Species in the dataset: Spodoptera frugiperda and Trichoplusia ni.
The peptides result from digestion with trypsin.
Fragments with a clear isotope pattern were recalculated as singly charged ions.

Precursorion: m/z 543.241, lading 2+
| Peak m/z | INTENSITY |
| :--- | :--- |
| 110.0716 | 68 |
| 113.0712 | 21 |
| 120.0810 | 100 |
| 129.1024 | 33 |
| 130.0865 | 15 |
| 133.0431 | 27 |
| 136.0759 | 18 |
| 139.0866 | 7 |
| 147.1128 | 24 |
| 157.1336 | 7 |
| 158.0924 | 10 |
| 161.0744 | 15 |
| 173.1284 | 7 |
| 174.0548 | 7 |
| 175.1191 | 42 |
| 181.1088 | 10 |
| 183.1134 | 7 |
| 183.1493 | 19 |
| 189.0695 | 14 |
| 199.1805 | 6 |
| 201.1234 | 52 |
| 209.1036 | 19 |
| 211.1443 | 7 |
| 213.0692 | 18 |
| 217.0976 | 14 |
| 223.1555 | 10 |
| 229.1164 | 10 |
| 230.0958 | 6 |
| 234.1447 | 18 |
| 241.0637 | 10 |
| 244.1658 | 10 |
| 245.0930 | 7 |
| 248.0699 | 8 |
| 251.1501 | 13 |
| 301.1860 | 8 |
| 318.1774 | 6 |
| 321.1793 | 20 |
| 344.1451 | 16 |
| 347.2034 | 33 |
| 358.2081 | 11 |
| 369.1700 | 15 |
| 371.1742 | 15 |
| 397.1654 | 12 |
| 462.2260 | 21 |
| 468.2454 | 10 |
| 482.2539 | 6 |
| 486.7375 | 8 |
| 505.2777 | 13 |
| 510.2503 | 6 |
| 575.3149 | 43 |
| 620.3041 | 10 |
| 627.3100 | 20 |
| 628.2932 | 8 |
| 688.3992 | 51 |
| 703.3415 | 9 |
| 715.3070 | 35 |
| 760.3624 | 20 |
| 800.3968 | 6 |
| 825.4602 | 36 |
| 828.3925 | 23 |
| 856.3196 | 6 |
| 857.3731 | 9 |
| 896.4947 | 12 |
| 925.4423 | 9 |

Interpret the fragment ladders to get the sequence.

Neutral precursor mass: 1084.467 Da, from m/z 543.241 at charge 2+.

In the y series, reading runs from the C-terminus and begins at water plus a proton (19.018):
y1 147.1128: +128.0950 = K
y2 234.1447: +87.0319 = S
y3 321.1793: +87.0346 = S
y4 468.2454: +147.0661 = F
y6 715.3070: +247.0616 = a gap (could be C(+57.02) + S, in either order)
y7 828.3925: +113.0855 = L/I
y8 925.4423: +97.0498 = P
Mass difference, last y ion to MH+: 160.03 = C(+57.02)

Result: C(+57.02)PL[gap 247.0616]FSSK, incomplete where a mass is shown. L = Leu or Ile.

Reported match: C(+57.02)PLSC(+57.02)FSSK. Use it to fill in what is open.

- SC(+57.02): calculated 247.063, observed 247.0616
Total: 1084.468 Da calculated, 1084.467 Da from the precursor.

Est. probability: 99%
Matched peaks: immonium F 120.08, y1-H2O 129.10, y1-NH3 130.09, a1 133.04, y1 147.11, a2 230.10, y2 234.14, y3 321.18, b3 371.17, y4 468.25, y6 715.31, y7 828.39, y8 925.44